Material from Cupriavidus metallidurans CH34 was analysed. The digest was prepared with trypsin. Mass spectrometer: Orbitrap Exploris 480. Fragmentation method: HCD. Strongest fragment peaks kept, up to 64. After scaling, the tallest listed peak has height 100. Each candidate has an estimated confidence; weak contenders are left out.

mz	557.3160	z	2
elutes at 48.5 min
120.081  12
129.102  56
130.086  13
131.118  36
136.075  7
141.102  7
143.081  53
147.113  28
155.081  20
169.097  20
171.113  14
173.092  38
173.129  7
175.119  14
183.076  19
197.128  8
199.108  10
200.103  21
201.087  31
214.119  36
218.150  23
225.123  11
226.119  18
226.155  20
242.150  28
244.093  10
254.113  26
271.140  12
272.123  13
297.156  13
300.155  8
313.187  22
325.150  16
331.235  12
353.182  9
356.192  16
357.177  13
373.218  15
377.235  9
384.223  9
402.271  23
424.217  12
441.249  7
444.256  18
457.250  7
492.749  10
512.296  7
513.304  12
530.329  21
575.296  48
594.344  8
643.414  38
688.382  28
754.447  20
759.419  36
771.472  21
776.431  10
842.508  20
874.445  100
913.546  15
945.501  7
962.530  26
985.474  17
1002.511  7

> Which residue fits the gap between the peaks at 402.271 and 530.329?
The interval measures 128.058 and matches glutamine (Q), residue mass 128.059.

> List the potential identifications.
EAAAQIQALAK [near certain, 99%]

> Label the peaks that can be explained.
129.102	y1-H2O
130.086	y1-NH3
147.113	y1
173.092	a2
183.076	b2-H2O
201.087	b2
214.119	int AAA
218.150	y2
254.113	b3-H2O
271.140	int AAQ
272.123	b3
313.187	int AQI
325.150	b4-H2O
331.235	y3
384.223	int AAQI
402.271	y4
441.249	int AQIQ
513.304	y5-NH3
530.329	y5
643.414	y6
754.447	y7-NH3
771.472	y7
842.508	y8
913.546	y9
Probable co-eluting peptide: LQDAIMAPTR, 2+, precursor 558.30. Ions: y1 175.119, b2 242.150, b3 357.177, y3 373.218, y4 444.256, y5 575.296, y6 688.382, y7 759.419, y8 874.445